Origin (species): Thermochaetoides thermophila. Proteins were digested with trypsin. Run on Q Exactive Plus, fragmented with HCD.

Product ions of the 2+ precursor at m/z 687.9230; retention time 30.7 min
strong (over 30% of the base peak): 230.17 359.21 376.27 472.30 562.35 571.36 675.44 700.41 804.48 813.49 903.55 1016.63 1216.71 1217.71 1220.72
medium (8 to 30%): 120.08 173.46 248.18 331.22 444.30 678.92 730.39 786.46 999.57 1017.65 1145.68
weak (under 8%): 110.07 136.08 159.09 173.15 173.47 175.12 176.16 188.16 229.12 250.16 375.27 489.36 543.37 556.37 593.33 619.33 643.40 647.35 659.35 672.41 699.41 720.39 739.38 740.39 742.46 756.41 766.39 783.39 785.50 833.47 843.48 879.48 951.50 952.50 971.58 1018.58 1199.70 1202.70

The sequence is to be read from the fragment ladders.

The precursor at m/z 687.9230 with charge 2+ has a neutral mass of 1373.831 Da.

With water plus a proton (19.018) as the starting point, the y ladder from the C-terminus reads:
y1 376.27: +357.25 = K(+229.16)
y2 562.35: +186.08 = W
y3 675.44: +113.09 = L/I
y4 804.48: +129.04 = E
y5 903.55: +99.07 = V
y6 1016.63: +113.08 = L/I
How far from the last y ion to MH+? 358.21 = E with the terminal +229.16

b series | from N-terminus | start H+ (1.007):
b1 359.21: +358.20 = E with the terminal +229.16
b2 472.30: +113.09 = L/I
b3 571.36: +99.06 = V
b4 700.41: +129.05 = E
b5 813.49: +113.08 = L/I
b6 999.57: +186.08 = W
Gap from the last b ion to MH+ - H2O: 357.26 = K(+229.16)

Result: [+229.1629]-ELVELWK[+229.1629], 1373.832 Da (calculated). The masses do not tell L from I, so that choice is not read from the ladders.

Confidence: very strong, 99%
Fragment assignments: W immonium at 159.09 | internal VE at 229.12 | whole tag at 230.17 | a1 at 331.22 | b1 at 359.21 | y1 at 376.27 | a2 at 444.30 | b2 at 472.30 | a3 at 543.37 | y2 at 562.35 | b3 at 571.36 | a4 at 672.41 | y3 at 675.44 | precursor-H2O(2+) at 678.92 | b4 at 700.41 | a5 at 785.50 | y4 at 804.48 | b5 at 813.49 | y5 at 903.55 | a6 at 971.58 | b6 at 999.57 | y6 at 1016.63